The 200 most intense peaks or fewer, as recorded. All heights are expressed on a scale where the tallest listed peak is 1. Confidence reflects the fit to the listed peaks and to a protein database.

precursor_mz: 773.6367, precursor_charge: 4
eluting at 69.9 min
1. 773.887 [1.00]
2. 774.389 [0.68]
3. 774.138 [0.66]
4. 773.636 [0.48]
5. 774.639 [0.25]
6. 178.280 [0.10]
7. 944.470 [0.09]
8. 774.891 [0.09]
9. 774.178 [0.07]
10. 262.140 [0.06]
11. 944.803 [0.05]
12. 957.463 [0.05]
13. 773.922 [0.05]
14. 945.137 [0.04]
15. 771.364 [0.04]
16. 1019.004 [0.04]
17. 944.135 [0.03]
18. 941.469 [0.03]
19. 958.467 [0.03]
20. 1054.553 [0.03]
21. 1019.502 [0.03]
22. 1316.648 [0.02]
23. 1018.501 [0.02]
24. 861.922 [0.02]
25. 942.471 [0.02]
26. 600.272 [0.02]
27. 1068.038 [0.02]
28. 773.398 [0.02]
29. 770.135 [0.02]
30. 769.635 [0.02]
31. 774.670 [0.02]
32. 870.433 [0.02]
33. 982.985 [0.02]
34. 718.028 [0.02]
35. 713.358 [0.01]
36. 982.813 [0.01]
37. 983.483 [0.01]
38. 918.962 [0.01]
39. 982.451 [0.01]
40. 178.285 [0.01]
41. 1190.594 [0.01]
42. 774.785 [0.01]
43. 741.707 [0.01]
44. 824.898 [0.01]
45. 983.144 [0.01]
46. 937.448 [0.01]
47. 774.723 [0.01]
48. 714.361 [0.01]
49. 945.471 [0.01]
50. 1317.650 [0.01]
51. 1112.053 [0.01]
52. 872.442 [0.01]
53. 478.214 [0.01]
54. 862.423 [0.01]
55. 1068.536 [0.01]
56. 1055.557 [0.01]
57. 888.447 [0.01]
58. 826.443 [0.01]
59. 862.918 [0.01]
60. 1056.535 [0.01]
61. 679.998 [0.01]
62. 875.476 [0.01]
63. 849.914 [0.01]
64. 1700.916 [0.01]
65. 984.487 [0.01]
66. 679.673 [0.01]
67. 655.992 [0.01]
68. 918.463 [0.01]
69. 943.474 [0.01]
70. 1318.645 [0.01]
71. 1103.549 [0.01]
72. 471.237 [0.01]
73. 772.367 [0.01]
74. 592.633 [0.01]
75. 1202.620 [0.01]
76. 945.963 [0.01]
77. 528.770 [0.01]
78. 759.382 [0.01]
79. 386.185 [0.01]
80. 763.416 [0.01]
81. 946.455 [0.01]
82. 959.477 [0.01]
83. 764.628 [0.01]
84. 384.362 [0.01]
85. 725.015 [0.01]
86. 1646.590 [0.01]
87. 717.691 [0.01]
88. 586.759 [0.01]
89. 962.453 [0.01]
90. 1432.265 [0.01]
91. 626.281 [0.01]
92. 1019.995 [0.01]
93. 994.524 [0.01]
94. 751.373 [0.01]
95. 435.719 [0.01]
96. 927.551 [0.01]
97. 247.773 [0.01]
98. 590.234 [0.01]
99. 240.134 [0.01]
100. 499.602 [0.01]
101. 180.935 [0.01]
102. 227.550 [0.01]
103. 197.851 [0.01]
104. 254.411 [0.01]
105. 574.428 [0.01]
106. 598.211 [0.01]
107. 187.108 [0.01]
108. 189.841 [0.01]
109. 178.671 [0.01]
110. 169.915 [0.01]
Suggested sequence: GREQEIIDIFDKYDLEAVSVGHVTDDK - 99%
Modified residues: none
Molecular formula: C135H211N35O48
Theoretical neutral mass: 3090.5146 Da
Error: +1.0 ppm
Intensity explained: 79%
Bond coverage: 16 of 26
Protein: Phosphoribosylformylglycinamidine synthase subunit PurL (purL, P12042)
Position in protein: 329-355
Fragment ions:
262.14	y2 +DK
478.21	y4 +TD
771.36	y7 +GHV
386.19	y7 2+
870.43	y8 +V
435.72	y8 2+
957.46	y9 +S
1056.54	y10 +V
528.77	y10 2+
888.45	y16 2+
592.63	y16 3+
680.00	y18 3+ +FD
717.69	y19 3+ +I
759.38	y26 4+
600.27	b5
713.36	b6 +I
826.44	b7 +I
941.47	b8 +D
1054.55	b9 +I
1316.65	b11 +FD
861.92	b14 2+ +KYD
918.46	b15 2+ +L
982.99	b16 2+ +E
1018.50	b17 2+ +A
1068.04	b18 2+ +V
944.14	b25 3+
937.45	y17-NH3 2+
773.64	prec 4+
187.11	int(VS)
714.36	b6 13C
718.03	y19 3+ 13C
772.37	y7 13C
773.89	prec 4+ 13C
774.14	prec 4+ 13C2
774.39	prec 4+ 13C3
862.42	b14 2+ 13C
862.92	b14 2+ 13C2
918.96	b15 2+ 13C
942.47	b8 13C
943.47	b8 13C2
944.47	b25 3+ 13C
944.80	b25 3+ 13C2
945.14	b25 3+ 13C3
958.47	y9 13C
959.48	y9 13C2
983.48	b16 2+ 13C
1019.00	b17 2+ 13C
1019.50	b17 2+ 13C2
1020.00	b17 2+ 13C3
1055.56	b9 13C
1068.54	b18 2+ 13C
1317.65	b11 13C
1318.65	b11 13C2

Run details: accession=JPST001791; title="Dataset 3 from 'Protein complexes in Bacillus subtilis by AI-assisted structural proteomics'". organism=Bacillus subtilis subsp. subtilis str. 168. In-cell crosslinking mass spectrometry with the cleavable crosslinker DSSO was used to map protein-protein interactions in Bacillus subtilis. For this dataset the soluble proteome of crosslinked cells was separated by protein size exclusion chromatography into pools, each digested, with crosslinked peptides enriched and fractionated by cation exchange and peptide size exclusion chromatography before LC-MS; results were used to validate AlphaFold-Multimer models. Sample details: strain: 168; material: cells, soluble proteome; treatment: in-cell crosslinking with DSSO; extract: crosslinked peptides enriched by cation exchange and size exclusion chromatography. The peptides come from proteins digested with trypsin. Data were collected on Orbitrap Fusion Lumos.